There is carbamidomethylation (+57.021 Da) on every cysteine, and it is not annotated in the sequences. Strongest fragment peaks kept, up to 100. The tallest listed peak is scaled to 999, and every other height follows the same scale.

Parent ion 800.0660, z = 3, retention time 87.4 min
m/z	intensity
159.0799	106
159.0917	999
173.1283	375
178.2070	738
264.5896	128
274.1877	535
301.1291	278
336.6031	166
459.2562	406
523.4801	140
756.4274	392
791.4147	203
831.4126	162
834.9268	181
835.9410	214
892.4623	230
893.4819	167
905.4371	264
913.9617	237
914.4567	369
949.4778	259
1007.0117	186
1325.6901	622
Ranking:
#1 SLWNAGTSVTCTLNHPSLPSQK (high)
Formula: C103H164N30O34S
Error: +0.6 ppm
Explained intensity: 56%
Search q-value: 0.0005
Residues the ladder does not order: S1-N4, G6-T7, V9-N14, P16-L18, P19-K22
Ions assigned: Imm-W (159.09); a2+ (173.13); int WN (301.13); y4+ (459.26); y7+ (756.43); y14++ (791.41); y15++ (834.93); y8+ (893.48); y17-NH3++ (905.44); y17++ (913.96); y17++ isotope (914.46); y18++ (949.48)

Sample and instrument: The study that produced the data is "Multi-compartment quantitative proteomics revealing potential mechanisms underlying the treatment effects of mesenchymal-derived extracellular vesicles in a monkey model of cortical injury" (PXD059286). Taxon: Macaca mulatta. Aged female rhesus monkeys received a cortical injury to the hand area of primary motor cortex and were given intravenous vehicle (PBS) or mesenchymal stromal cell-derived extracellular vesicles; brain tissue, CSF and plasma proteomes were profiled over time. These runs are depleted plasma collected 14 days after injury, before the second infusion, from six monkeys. High Select depletion of abundant plasma proteins, detergent-cocktail extraction, precipitation and on-pellet trypsin digestion (SEPOD); nano-LC on 65 cm CSH C18 column, 180 min gradient, Orbitrap Fusion Lumos DDA, 240k MS1, HCD MS2 in Orbitrap. enzyme=trypsin. Fragment spectra were generated by HCD and measured on Orbitrap Fusion Lumos.